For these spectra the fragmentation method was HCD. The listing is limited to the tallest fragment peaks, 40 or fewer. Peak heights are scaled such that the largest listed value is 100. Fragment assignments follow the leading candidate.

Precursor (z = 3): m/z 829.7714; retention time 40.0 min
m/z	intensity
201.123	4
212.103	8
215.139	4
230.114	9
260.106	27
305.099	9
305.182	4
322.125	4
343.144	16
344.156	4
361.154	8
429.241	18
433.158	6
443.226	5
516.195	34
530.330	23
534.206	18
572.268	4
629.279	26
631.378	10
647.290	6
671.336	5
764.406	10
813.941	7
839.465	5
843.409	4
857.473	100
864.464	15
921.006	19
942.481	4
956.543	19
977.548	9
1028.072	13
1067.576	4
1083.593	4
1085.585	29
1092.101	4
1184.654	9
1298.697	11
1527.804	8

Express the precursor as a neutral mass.
A neutral mass of 2486.292 Da follows from (m/z − 1.00728) × 3.

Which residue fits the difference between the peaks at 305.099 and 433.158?
Observed difference: 128.059. Matching residue: glutamine (Q). Residue mass: 128.059.

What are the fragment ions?
201.123: int TV
212.103: int QT-H2O
215.139: int TL
230.114: int QT
260.106: int MQ
305.099: b2
305.182: y3
343.144: int MQT-H2O
344.156: int TQN
361.154: int MQT
429.241: y8^2+
433.158: b3
443.226: int VTQN
516.195: b4-H2O
530.330: y5
534.206: b4
629.279: b5-H2O
631.378: y6
647.290: b5
764.406: y14^2+
813.941: y15^2+
839.465: y8-H2O
843.409: b7-H2O
857.473: y8
864.464: y16^2+
921.006: y17^2+
942.481: b8-H2O
956.543: y9
977.548: y18^2+
1028.072: y19^2+
1067.576: y10-H2O
1083.593: y20-NH3^2+
1085.585: y10
1092.101: y20^2+
1184.654: y11
1298.697: y12
1527.804: y14

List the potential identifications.
(ac)-MMQTLLTVTQNVEVPETPKASK
Confidence: 99%